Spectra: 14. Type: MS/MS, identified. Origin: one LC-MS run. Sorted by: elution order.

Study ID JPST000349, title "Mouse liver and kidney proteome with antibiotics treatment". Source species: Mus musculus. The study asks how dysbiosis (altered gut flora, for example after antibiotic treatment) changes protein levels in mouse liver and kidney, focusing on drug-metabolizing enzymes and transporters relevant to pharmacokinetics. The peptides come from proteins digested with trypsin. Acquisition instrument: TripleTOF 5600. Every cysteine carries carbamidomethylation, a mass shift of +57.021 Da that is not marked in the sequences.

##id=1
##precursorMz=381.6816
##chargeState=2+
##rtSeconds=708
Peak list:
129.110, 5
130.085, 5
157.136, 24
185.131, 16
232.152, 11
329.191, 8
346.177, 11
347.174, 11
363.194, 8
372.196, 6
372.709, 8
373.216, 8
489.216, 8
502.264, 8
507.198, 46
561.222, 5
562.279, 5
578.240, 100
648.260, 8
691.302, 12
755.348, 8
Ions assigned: 347.174: y3 +DGR; 507.198: y4 +C; 578.240: y5 +A; 185.131: b2 +AL; 157.136: a2
Proposed sequence: ALACDGR
Reliability: fairly confident, 95%
Share of listed intensity explained: 61%; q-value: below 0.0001; Order taken from the database: A1-L2, D5-R7

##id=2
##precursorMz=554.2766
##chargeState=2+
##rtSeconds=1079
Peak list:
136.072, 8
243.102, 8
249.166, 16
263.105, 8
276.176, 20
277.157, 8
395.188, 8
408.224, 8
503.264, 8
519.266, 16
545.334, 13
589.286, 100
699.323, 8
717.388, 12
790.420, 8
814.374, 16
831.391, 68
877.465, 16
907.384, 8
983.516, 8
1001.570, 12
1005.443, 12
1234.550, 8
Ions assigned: 589.286: y5; 831.391: y7 +NQ; 277.157: b2 +LY; 519.266: b4 +NQ; 814.374: b7-18
Proposed sequence: LYNQPTDTR
Reliability: fairly confident, 85%
Share of listed intensity explained: 52%; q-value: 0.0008; Order taken from the database: L1-Y2, N3-Q4, P5-R9

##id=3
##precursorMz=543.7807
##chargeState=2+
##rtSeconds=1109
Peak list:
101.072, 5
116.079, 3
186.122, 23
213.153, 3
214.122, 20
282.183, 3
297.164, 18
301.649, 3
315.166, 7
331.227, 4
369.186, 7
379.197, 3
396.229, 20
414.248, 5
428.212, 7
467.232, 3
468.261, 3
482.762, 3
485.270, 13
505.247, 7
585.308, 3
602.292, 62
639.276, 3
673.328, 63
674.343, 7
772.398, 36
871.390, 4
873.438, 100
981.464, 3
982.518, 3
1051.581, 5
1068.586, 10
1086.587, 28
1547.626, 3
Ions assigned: 602.292: y6; 301.649: y6^2; 673.328: y7 +A; 772.398: y8 +V; 873.438: y9 +T; 214.122: b2 +NV; 315.166: b3 +T; 485.270: b5 +VA; 428.212: y9-18^2; 396.229: b4-18; 186.122: a2
Proposed sequence: NVTVAPGSADR
Reliability: fairly confident, 90%
Share of listed intensity explained: 72%; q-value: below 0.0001; Order taken from the database: N1-V2, P6-R11

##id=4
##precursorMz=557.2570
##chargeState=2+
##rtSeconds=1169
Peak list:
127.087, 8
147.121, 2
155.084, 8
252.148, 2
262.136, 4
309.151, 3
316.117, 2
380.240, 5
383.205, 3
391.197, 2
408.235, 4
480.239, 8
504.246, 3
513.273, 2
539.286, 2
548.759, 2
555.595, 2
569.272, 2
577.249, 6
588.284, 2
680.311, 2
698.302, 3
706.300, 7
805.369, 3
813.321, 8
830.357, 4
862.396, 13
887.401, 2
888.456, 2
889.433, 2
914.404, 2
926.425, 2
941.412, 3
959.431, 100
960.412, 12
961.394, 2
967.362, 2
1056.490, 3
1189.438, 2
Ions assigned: 262.136: y2 +DK; 577.249: y5 +DAE; 706.300: y6 +E; 805.369: y7 +V; 862.396: y8 +G; 959.431: y9 +P; 1056.490: y10 +P; 155.084: b2 +GP; 309.151: b4 +PG; 941.412: y9-18; 127.087: a2; 316.117: EDA internal
Proposed sequence: GPPGVEDAEDK
Reliability: confident, 99%
Share of listed intensity explained: 66%; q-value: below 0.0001; Order taken from the database: D7-E9, D10-K11

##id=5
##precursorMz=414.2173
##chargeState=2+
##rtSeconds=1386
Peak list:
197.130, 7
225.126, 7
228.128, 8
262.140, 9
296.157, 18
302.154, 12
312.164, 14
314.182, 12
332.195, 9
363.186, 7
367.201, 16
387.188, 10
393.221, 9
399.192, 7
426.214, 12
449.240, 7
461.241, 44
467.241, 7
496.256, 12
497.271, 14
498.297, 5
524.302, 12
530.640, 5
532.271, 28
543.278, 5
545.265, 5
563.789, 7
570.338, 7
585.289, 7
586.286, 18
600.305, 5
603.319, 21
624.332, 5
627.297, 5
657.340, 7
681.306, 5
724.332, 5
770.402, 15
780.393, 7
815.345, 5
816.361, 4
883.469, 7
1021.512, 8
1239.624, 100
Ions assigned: 332.195: y3 +QGK; 461.241: y4 +E; 532.271: y5 +A; 603.319: y6 +A; 302.154: y6^2; 225.126: b2 +[-17.0265]-QL; 296.157: b3 +A; 367.201: b4 +A; 585.289: y6-18; 586.286: y6-17; 197.130: a2
Proposed sequence: [-17.0265]-QLAAEQGK
Reliability: fairly confident, 95%
Share of listed intensity explained: 35%; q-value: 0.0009; Order taken from the database: Q1-L2, Q6-K8

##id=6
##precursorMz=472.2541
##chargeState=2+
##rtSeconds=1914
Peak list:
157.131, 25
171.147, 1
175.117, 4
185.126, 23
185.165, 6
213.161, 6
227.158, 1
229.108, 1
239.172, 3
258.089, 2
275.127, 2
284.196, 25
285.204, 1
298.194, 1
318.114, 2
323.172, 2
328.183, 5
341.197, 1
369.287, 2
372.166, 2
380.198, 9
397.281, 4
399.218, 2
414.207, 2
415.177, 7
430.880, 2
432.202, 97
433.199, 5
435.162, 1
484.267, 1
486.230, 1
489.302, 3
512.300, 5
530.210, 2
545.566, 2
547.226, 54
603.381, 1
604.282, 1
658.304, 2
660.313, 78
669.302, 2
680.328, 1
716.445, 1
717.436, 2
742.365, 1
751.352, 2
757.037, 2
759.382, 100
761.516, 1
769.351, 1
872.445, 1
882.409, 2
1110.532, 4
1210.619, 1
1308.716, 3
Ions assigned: 175.117: y1 +R; 432.202: y3 +PC; 547.226: y4 +D; 660.313: y5 +L; 759.382: y6 +V; 380.198: y6^2; 185.126: b2 +AI; 284.196: b3 +V; 397.281: b4 +L; 512.300: b5 +D; 415.177: y3-17; 530.210: y4-17; 742.365: y6-17; 157.131: a2; 369.287: a4; 185.165: IV-28 internal; 213.161: IV internal; 258.089: PC internal
Proposed sequence: AIVLDPCR
Reliability: confident, 99%
Share of listed intensity explained: 87%; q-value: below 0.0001; Order taken from the database: A1-I2, P6-C7

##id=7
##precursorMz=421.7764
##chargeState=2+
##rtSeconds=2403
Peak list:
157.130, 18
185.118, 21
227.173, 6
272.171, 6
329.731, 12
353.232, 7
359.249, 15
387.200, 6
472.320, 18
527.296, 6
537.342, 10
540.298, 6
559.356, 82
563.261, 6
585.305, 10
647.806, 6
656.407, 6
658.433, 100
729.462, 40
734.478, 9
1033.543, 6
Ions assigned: 472.320: y4; 559.356: y5 +S; 658.433: y6 +V; 729.462: y7 +A; 537.342: b6-18; 157.130: a2
Proposed sequence: LAVSIAIR
Reliability: confident, 99%
Share of listed intensity explained: 67%; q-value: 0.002; Order taken from the database: I5-R8

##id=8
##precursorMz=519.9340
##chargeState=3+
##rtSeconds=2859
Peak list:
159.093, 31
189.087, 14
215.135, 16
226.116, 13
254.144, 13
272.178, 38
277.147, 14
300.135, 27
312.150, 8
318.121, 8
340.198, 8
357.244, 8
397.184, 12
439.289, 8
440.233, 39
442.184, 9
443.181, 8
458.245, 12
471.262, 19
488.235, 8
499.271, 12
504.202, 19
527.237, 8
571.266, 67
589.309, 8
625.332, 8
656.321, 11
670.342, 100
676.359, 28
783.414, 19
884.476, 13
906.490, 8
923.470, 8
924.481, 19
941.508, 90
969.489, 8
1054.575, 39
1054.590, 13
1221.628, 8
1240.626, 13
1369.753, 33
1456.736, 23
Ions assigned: 440.233: y3 +QHR; 571.266: y4 +M; 670.342: y5 +V; 884.476: y7 +TL; 941.508: y8 +G; 471.262: y8^2; 1054.590: y9 +I; 1456.736: y12 +SEW; 189.087: b2 +TS; 504.202: b4 +EW; 923.470: y8-18; 924.481: y8-17; 676.359: y11-18^2; 969.489: b9-18; 159.093: imm W
Proposed sequence: TSEWIGTLVMQHR
Reliability: confident, 99%
Share of listed intensity explained: 57%; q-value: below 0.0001; Order taken from the database: E3-W4, T7-L8, Q11-R13

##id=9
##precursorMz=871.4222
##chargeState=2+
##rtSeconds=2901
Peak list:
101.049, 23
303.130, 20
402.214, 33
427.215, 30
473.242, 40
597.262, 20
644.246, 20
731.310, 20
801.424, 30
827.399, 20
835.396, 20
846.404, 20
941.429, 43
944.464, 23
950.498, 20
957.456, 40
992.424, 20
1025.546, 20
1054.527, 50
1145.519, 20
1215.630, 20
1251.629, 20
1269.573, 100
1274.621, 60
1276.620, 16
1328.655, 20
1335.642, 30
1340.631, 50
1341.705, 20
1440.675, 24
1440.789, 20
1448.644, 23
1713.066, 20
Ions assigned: 827.399: y7; 941.429: y8 +N; 1054.527: y9 +L; 1340.631: y12 +ASQ; 303.130: b3 +SSQ; 473.242: b5 +VA; 801.424: b8 +SQL; 1448.644: b14
Proposed sequence: SSQVASQLNFGEEAFK
Reliability: fairly confident, 90%
Share of listed intensity explained: 29%; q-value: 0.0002; Order taken from the database: S1-Q3, S6-Q7, F10-A14, F15-K16

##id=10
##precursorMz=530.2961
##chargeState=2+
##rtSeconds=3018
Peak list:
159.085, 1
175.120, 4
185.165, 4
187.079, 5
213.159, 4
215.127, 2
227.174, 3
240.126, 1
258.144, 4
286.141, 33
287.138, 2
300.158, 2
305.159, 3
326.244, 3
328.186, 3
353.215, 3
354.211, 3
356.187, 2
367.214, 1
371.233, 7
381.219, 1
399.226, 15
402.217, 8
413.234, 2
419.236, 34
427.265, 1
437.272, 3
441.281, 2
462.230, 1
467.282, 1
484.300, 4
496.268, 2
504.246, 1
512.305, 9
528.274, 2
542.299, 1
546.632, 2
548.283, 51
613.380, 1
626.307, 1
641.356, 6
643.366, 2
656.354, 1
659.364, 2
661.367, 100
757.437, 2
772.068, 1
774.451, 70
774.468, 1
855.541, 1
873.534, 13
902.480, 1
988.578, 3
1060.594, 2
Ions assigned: 175.120: y1 +R; 419.236: y3 +PF; 548.283: y4 +E; 661.367: y5 +L; 774.451: y6 +L; 873.534: y7 +V; 437.272: y7^2; 286.141: b3 +ADV; 399.226: b4 +L; 512.305: b5 +L; 641.356: b6 +E; 305.159: y2-17; 402.217: y3-17; 643.366: y5-18; 757.437: y6-17; 381.219: b4-18; 258.144: a3; 371.233: a4; 185.165: VL-28 internal; 213.159: VL internal; 227.174: LL internal; 326.244: VLL internal; 328.186: DVL internal
Proposed sequence: ADVLLEPFR
Reliability: confident, 99%
Share of listed intensity explained: 87%; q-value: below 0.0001; Order taken from the database: A1-D2, P7-F8

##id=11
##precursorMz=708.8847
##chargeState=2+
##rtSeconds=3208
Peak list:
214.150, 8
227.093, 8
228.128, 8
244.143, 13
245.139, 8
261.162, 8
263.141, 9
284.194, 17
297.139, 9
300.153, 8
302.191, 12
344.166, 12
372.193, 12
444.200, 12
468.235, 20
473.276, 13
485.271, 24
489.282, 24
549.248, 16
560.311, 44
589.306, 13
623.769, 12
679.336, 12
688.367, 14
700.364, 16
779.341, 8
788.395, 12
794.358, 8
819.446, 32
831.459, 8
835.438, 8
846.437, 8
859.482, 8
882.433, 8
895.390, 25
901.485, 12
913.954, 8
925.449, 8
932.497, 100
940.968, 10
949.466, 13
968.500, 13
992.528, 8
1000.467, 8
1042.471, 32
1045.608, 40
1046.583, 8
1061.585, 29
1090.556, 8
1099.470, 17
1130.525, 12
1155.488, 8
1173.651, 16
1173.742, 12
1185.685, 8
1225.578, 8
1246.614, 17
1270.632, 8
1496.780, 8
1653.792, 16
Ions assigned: 489.282: y5; 560.311: y6 +A; 688.367: y7 +Q; 932.497: y9 +LM; 1173.651: y11 +QI; 372.193: b4; 485.271: b5 +I; 700.364: prec-17^2
Proposed sequence: SGVQILMQASGLGR
Reliability: fairly confident, 90%
Share of listed intensity explained: 28%; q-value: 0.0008; Order taken from the database: S1-V3, L6-M7, S10-R14

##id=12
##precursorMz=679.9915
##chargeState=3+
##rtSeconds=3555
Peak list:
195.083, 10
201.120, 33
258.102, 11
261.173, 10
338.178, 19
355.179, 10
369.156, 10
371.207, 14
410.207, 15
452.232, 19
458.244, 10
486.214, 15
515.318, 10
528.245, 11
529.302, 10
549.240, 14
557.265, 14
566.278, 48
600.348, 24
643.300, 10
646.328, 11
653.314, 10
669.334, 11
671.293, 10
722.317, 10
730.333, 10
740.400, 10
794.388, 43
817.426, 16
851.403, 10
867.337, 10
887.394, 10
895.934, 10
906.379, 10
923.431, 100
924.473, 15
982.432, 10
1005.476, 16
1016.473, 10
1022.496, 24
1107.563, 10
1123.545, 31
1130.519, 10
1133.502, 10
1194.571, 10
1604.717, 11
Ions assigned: 338.178: y2 +YR; 452.232: y3 +N; 566.278: y4 +N; 794.388: y6 +DL; 923.431: y7 +E; 1022.496: y8 +V; 1123.545: y9 +T; 486.214: b4; 557.265: b5 +A; 671.293: b7 +GG; 1016.473: b10 +IMT; 549.240: y4-17; 906.379: y7-17; 1005.476: y8-17; 201.120: a2
Proposed sequence: DIQEAGGIMTVEDLNNYR
Reliability: confident, 99%
Share of listed intensity explained: 54%; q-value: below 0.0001; Order taken from the database: D1-E4, I8-M9, D13-L14, Y17-R18

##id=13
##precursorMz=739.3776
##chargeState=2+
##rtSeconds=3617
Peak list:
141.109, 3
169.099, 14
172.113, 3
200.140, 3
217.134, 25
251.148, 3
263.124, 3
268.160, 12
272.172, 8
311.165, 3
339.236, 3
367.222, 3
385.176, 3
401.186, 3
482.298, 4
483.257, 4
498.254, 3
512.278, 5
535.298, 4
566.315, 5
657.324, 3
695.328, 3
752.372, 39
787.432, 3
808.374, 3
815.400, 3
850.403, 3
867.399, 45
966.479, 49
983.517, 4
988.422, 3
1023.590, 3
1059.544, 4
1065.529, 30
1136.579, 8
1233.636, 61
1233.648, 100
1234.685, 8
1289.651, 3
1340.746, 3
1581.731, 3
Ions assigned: 272.172: y2 +PR; 566.315: y4 +FF; 752.372: y6 +GE; 867.399: y7 +D; 966.479: y8 +V; 1065.529: y9 +V; 1136.579: y10 +A; 1233.636: y11 +P; 217.134: a2; 169.099: PA internal
Proposed sequence: MIPAVVDGEFFPR
Reliability: confident, 99%
Share of listed intensity explained: 58%; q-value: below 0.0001; Order taken from the database: M1-I2, G8-E9, P12-R13

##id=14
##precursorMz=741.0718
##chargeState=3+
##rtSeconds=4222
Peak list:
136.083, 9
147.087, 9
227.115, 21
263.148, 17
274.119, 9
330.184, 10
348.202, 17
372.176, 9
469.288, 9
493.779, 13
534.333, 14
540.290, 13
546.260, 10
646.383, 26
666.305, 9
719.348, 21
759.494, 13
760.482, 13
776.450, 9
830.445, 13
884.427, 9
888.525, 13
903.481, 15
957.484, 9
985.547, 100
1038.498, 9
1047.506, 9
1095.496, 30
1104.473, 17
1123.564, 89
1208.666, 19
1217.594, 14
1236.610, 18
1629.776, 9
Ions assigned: 646.383: y5; 759.494: y6 +L; 888.525: y7 +E; 469.288: b4; 903.481: b8; 1123.564: b10 +YG
Proposed sequence: RALQYSPSYGIPELLSWLK
Reliability: fairly confident, 90%
Share of listed intensity explained: 27%; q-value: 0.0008; Order taken from the database: R1-Q4, Y5-S8, Y9-G10, I11-P12, L15-K19